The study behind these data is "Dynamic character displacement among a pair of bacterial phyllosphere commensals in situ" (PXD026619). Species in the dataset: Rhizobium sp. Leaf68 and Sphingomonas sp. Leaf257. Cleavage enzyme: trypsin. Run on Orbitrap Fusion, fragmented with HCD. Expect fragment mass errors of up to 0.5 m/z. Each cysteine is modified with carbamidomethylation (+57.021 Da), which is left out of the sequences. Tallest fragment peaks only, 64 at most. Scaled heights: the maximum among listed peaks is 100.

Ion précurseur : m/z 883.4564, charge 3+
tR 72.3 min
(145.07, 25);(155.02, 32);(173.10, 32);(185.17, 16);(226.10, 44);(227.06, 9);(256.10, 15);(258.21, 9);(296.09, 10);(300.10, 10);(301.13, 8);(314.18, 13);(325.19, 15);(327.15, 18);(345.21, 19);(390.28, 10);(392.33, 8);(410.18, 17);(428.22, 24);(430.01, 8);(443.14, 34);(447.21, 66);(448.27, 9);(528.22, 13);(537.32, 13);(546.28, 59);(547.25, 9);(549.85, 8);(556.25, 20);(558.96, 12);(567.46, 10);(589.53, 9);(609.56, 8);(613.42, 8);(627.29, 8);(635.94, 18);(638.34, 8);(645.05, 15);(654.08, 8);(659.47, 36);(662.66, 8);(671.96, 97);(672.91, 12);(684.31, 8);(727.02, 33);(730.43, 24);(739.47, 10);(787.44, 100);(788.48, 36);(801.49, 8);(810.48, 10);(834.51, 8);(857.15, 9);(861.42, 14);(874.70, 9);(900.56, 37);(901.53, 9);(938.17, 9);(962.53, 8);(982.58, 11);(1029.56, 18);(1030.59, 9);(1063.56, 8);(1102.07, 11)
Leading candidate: ATATTGTGIHAPVQPSEELGAIVGNEK [99%]
PTMs: none | Calculated mass: 2647.3453 Da | Backbone bonds with an ion: 13 of 26 | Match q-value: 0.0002 | Protein match: DM2 domain-containing protein (HKX05_07450, A0A147JBK9) | Measured neutral mass: 2647.347 Da
Fragment annotation: 145.07 (a2+), 155.02 (b2-H2O+), 173.10 (b2+), 226.10 (b3-H2O+), 327.15 (b4-H2O+), 345.21 (b4+), 390.28 (y3+), 428.22 (b5-H2O+), 447.21 (y4+), 448.27 (y4+ 13C), 546.28 (y5+), 547.25 (y5+ 13C), 645.05 (b14-H2O++), 654.08 (b14++), 659.47 (y6+), 671.96 (y13++), 727.02 (y14-H2O++), 730.43 (y7+), 787.44 (y8+), 788.48 (y8+ 13C), 801.49 (b17-H2O++), 810.48 (b17++), 900.56 (y9+), 901.53 (y9+ 13C), 938.17 (y18++), 982.58 (b11+), 1029.56 (y10+), 1030.59 (y10+ 13C), 1102.07 (y22++ or b23++)